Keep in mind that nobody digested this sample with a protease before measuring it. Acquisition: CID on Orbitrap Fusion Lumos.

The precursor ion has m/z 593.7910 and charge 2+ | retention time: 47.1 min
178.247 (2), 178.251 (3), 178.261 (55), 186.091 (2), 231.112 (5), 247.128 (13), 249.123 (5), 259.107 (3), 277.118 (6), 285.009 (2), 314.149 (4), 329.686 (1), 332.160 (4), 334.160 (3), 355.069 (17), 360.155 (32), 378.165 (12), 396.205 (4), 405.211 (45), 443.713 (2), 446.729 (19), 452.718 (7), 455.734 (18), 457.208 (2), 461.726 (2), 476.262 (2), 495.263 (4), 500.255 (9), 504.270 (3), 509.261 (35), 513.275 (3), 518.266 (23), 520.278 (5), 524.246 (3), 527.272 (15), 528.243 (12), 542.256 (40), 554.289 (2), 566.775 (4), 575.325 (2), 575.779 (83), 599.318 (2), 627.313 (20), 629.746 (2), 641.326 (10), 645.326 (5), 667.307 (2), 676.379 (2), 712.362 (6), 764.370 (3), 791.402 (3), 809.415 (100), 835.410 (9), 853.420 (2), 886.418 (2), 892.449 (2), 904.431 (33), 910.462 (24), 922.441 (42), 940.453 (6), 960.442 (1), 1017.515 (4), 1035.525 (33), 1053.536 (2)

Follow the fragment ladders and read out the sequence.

Given a precursor m/z of 593.7910 and a charge of 2+, the neutral mass equals 1185.567 Da.

From the C-terminus, the y series, with water plus one proton (19.018) as its origin:
y2 247.128: +228.110 = a gap that could be D + L/I, or E + V, or M + P
y3 334.160: +87.032 = S
y5 542.256: +208.096 = a gap that could be A + H
y6 641.326: +99.070 = V
y7 712.362: +71.036 = A
y8 809.415: +97.053 = P
y9 910.462: +101.047 = T
Step from the last y ion to MH+: 276.11 = a gap that could be E + F

The b series is read from the N-terminus and starts from a proton (1.007):
b2 277.118: +276.111 = a gap that could be E + F
b3 378.165: +101.047 = T
b? 645.326: +267.161 = a gap, not read here
b? 853.420: +208.094 = a gap that could be A + H
b? 940.453: +87.033 = S
b? 1053.536: +113.083 = L/I
Gap from the last b ion to MH+ - H2O: 115.03 = D

Reading, N- to C-terminus: {276.111}TPAV{208.094}SLD (unresolved stretches are given as masses). Any L could be I.

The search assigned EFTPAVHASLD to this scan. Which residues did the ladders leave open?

276.111: EF, 276.111 by calculation
208.094: HA, 208.096 by calculation
Whole peptide: calculated 1185.567 Da, measured 1185.567.

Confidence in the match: high
Matched peaks:
247.13: y2
334.16: y3
542.26: y5
641.33: y6
712.36: y7
809.42: y8
405.21: y8^2+
910.46: y9
455.73: y9^2+
277.12: b2
378.17: b3
645.33: b6
853.42: b8
940.45: b9
1053.54: b10
527.27: b10^2+
524.25: y5-H2O
791.40: y8-H2O
396.21: y8-H2O^2+
892.45: y9-H2O
446.73: y9-H2O^2+
259.11: b2-H2O
360.16: b3-H2O
457.21: b4-H2O
528.24: b5-H2O
627.31: b6-H2O
764.37: b7-H2O
835.41: b8-H2O
922.44: b9-H2O
461.73: b9-H2O^2+
1035.53: b10-H2O
518.27: b10-H2O^2+
249.12: a2
476.26: internal-PAVHA